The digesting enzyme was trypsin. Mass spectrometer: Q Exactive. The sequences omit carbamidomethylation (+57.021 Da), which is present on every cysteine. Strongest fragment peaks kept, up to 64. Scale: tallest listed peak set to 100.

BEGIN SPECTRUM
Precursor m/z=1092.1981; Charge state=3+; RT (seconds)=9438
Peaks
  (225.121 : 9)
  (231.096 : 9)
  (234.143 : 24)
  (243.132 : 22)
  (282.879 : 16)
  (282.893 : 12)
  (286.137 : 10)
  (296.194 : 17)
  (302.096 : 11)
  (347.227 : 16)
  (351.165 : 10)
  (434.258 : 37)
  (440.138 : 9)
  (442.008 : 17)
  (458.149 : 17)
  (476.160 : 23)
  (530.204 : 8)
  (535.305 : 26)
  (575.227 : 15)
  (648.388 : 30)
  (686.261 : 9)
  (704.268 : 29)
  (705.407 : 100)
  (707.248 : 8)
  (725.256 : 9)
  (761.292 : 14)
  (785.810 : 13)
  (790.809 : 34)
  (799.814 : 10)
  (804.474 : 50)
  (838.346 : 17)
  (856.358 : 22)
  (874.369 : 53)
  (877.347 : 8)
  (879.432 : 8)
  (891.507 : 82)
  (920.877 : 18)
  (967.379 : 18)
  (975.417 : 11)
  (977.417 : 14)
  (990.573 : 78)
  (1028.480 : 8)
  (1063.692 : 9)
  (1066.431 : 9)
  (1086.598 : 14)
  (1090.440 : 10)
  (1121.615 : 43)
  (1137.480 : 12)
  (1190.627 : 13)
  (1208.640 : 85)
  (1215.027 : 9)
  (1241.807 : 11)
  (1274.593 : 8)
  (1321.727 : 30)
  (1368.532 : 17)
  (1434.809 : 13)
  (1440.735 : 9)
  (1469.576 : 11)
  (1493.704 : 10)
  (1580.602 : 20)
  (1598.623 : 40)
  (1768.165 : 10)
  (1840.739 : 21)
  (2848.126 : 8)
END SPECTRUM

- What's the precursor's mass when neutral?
  3273.572 Da, where the mass equals 3 times (m/z − 1.00728).

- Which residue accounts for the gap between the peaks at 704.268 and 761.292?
  Delta = 57.024; match: glycine (G) (residue mass 57.021).

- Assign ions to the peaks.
  234.143 (y2 +SK) | 347.227 (y3 +L) | 434.258 (y4 +S) | 535.305 (y5 +T) | 648.388 (y6 +L) | 705.407 (y7 +G) | 804.474 (y8 +V) | 891.507 (y9 +S) | 990.573 (y10 +V) | 1121.615 (y11 +M) | 1208.640 (y12 +S) | 1321.727 (y13 +L) | 1434.809 (y14 +I) | 476.160 (b5) | 575.227 (b6 +V) | 704.268 (b7 +E) | 761.292 (b8 +G) | 874.369 (b9 +L) | 975.417 (b10 +T) | 1090.440 (b11 +D) | 1368.532 (b13 +DY) | 1469.576 (b14 +T) | 1598.623 (b15 +E) | 1840.739 (b17 +LE) | 1190.627 (y12-H2O) | 458.149 (b5-H2O) | 686.261 (b7-H2O) | 856.358 (b9-H2O) | 1580.602 (b15-H2O) | 225.121 (internal-EL-H2O) | 231.096 (internal-TE) | 243.132 (internal-EL) | 286.137 (internal-GEV) | 302.096 (internal-DGE)

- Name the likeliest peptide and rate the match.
  SSDGEVEGLTDDYTELEILSMVSVGLTSLSK
Match probability: 0.99